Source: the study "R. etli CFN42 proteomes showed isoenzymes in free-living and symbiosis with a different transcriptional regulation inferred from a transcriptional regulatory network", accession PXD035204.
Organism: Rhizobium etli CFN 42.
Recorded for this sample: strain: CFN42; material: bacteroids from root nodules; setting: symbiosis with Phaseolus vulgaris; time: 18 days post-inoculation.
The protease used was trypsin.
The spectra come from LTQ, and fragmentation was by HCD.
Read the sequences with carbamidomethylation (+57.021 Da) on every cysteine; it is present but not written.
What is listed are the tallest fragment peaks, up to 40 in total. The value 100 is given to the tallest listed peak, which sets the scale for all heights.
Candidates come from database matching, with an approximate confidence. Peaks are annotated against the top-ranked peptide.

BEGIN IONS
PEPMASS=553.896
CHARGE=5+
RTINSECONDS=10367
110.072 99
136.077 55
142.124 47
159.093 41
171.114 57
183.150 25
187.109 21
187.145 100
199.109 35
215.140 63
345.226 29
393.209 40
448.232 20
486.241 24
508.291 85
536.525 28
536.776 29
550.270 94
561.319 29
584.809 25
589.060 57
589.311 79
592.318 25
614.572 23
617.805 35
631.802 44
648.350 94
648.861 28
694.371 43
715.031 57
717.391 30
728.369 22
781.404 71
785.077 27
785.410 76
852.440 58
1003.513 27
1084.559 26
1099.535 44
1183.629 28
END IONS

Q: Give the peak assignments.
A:
- y3, 448.232
- y4, 561.319
- y5, 648.350
- y6, 785.410
- y6²⁺, 393.209
- y9, 1084.559
- y10, 1183.629
- y10²⁺, 592.318
- y11²⁺, 648.861
- y12²⁺, 717.391
- y18²⁺, 1003.513
- y19³⁺, 715.031
- y21³⁺, 785.077
- b2, 215.140
- a2, 187.145
- internal TP-CO, 171.114
- internal TP, 199.109
- Imm-H, 110.072
- Imm-W, 159.093

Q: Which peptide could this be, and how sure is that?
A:
  ITPTPLHSDADIAHLVDALHSLWSR [confident]
Probable second peptide in the scan: DVPHSHGVAAAGYVASWYAVR, 4+, precursor 554.03. Ions: y3 345.226, y4 508.291, y5 694.371, y6 781.404, y7 852.440, b12 1099.535